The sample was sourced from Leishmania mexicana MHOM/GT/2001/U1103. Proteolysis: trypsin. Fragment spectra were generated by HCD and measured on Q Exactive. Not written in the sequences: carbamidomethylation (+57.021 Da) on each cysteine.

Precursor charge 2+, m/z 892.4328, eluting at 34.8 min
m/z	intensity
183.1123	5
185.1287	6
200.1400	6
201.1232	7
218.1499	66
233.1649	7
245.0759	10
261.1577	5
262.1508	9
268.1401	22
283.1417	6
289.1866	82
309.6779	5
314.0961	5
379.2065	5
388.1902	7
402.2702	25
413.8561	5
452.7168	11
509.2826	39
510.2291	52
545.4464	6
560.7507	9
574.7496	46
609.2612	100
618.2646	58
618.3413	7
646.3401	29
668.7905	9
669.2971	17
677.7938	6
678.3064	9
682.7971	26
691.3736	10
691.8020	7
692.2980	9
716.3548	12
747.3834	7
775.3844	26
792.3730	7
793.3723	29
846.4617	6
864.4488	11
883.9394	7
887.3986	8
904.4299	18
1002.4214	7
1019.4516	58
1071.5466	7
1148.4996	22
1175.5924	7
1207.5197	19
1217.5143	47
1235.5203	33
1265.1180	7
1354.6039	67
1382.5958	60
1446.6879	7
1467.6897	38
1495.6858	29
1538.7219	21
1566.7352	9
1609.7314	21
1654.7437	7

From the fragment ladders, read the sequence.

The neutral mass is 1782.851 Da for the 2+ precursor at m/z 892.4328.

The y series goes from the C-terminus, and its starting value is water plus a proton (19.018):
y2 218.1499: +199.1321 = a gap that could be A + K
y3 289.1866: +71.0367 = A
y4 402.2702: +113.0836 = L/I
From the final y ion to the full peptide (MH+): 1381.59 = a gap, not read here

b ladder, starting at 1.007 for a proton, read from the N-terminus:
b ion 268.1401: +267.1328 = a gap, not read here
b ion 509.2826: +241.1425 = a gap that could be L/I + Q
b ion 646.3401: +137.0575 = H
b ion 775.3844: +129.0443 = E
b ion 904.4299: +129.0455 = E
b ion 1019.4516: +115.0217 = D
b ion 1148.4996: +129.0480 = E
b ion 1235.5203: +87.0207 = S
b ion 1382.5958: +147.0755 = F
b ion 1495.6858: +113.0900 = L/I
From the end of the b ladder to the whole peptide (MH+, less water): 270.16 = a gap that could be N + R

Sequence with mass gaps: (267.1328 Da)(241.1425 Da)HEEDESFLA(199.1321 Da). Leu and Ile weigh the same, so both are written L.

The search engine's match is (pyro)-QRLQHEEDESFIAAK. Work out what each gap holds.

The gap of 267.1328 is (pyro)-QR, calculated 267.133.
The gap of 241.1425 is LQ, calculated 241.143.
The gap of 199.1321 is AK, calculated 199.132.
Whole peptide: calculated 1782.854 Da, measured 1782.851.

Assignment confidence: almost certain
Assigned peaks: {"185.1287": "int. IA", "200.1400": "y2-H2O", "201.1232": "y2-NH3", "218.1499": "y2", "233.1649": "int. FI-CO", "245.0759": "int. ED", "261.1577": "int. FI", "268.1401": "b2", "289.1866": "y3", "379.2065": "int. LQH", "402.2702": "y4", "452.7168": "b7²⁺", "509.2826": "b4", "510.2291": "b8²⁺", "574.7496": "b9²⁺", "609.2612": "b10-H2O²⁺", "618.2646": "b10²⁺", "646.3401": "b5", "682.7971": "b11-H2O²⁺", "691.8020": "b11²⁺", "692.2980": "b11²⁺ iso1", "775.3844": "b6", "887.3986": "b7-NH3", "904.4299": "b7", "1002.4214": "b8-NH3", "1019.4516": "b8", "1148.4996": "b9", "1217.5143": "b10-H2O", "1235.5203": "b10", "1354.6039": "a11", "1382.5958": "b11", "1467.6897": "a12", "1495.6858": "b12"}